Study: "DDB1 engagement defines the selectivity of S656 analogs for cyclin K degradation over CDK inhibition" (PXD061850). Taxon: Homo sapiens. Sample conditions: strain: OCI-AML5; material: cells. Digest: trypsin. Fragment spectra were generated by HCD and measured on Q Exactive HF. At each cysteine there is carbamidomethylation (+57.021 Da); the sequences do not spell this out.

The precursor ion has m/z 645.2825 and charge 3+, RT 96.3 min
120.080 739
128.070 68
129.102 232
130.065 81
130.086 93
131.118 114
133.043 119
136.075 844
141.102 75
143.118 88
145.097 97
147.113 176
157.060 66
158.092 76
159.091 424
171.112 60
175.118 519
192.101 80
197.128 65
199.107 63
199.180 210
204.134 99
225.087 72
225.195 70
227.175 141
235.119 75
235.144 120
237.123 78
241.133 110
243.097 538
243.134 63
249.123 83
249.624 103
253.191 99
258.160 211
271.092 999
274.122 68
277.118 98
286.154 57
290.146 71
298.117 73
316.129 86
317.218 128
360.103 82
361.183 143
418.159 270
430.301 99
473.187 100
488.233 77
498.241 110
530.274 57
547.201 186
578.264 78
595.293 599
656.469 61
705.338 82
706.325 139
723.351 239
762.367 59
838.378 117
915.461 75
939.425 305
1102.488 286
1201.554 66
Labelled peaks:
b2	271.092
imm. Y	136.075
imm. F	120.080
y5	595.293
a2	243.097
y1	175.118
imm. W	159.091
y8	939.425
y9	1102.488
b3	418.159
y6	723.351
WV-CO internal	258.160
b4	547.201
y3	361.183
y6-NH3	706.325
y7	838.378
y4	498.241
y4^2	249.624
FE internal	277.118
EW internal	316.129
FE-CO internal	249.123
y6-H2O	705.338
y5-NH3	578.264
y1-NH3	158.092
PH internal	235.119
EW-H2O internal	298.117
y2	290.146
a1	128.070
y10	1201.554
WV internal	286.154
Possible sequences:
* (+26.02)-EDFEWVYTDQPHADR | very likely, 90%
Modified residues: an acetaldehyde adduct on the N-terminus
Monoisotopic mass: 1932.8279 Da
Mass error: -1.1 ppm
Explained intensity: 70%
Cleavages seen: 13 of 14
Protein match: Sphingolipid delta(4)-desaturase DES1 (DEGS1, O15121)
Residues the ladder does not order: E1-D2